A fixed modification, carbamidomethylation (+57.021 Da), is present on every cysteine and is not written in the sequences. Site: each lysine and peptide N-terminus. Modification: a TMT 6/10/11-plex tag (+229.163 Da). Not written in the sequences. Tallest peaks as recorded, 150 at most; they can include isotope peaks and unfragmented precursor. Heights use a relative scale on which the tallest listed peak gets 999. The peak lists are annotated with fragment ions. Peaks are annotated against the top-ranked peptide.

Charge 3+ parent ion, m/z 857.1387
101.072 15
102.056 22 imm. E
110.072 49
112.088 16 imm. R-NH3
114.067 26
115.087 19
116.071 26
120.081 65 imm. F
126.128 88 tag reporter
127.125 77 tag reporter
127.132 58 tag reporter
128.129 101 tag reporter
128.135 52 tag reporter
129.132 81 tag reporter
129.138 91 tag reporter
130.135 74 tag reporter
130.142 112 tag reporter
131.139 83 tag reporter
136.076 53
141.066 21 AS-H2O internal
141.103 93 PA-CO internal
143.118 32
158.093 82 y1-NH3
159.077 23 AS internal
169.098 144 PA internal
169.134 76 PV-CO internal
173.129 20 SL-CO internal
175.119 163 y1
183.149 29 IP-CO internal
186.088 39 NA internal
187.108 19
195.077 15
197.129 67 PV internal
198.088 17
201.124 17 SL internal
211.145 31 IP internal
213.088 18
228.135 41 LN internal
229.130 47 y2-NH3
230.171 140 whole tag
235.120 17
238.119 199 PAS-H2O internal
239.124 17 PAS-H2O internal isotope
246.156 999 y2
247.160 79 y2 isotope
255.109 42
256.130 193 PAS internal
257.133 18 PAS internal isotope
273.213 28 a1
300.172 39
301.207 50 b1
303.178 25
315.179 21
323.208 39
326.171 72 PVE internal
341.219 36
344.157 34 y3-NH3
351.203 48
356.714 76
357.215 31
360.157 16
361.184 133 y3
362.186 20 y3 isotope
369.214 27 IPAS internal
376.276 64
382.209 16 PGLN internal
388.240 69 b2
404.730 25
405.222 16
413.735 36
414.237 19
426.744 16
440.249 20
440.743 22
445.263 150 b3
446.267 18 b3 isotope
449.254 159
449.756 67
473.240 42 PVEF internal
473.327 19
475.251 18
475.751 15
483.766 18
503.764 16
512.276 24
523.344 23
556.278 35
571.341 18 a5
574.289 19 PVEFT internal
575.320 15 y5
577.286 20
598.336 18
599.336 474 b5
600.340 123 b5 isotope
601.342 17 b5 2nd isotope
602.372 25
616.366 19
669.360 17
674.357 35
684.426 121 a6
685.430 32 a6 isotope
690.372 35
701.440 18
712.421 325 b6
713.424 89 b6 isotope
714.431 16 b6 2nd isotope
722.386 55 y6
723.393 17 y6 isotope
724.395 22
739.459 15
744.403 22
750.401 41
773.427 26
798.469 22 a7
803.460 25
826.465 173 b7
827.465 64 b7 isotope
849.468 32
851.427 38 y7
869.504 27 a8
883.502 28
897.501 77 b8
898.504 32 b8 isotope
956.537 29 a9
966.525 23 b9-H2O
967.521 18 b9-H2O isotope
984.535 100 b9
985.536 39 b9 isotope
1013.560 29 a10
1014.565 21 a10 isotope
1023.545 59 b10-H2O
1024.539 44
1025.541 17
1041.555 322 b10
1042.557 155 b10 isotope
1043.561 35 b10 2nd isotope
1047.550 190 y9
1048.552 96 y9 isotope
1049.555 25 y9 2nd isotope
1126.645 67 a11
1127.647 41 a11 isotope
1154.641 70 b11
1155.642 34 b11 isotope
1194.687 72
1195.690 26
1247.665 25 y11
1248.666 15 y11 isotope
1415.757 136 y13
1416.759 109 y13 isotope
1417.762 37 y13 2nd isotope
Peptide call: ASGPGLNASGIPASLPVEFTIDAR, secure
PTMs: only the fixed ones; Elemental formula: C111[13C]4H186N29[15N]O36; Intensity explained: 80%; Backbone bonds with an ion: 18 of 23; From protein: Filamin-C (Flnc, Q8VHX6); Position in protein: 1545-1568; Observed mass: 2568.394 Da; Order not fixed by the main ion series: P4-G5, P12-A13, S14-L15, P16-V17, T20-I21

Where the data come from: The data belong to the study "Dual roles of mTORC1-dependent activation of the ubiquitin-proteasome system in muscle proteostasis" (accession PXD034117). Sample source (organism): Mus musculus. Recorded for this sample: material: skeletal muscle. Protease used: trypsin. The spectra were recorded on Q Exactive HF.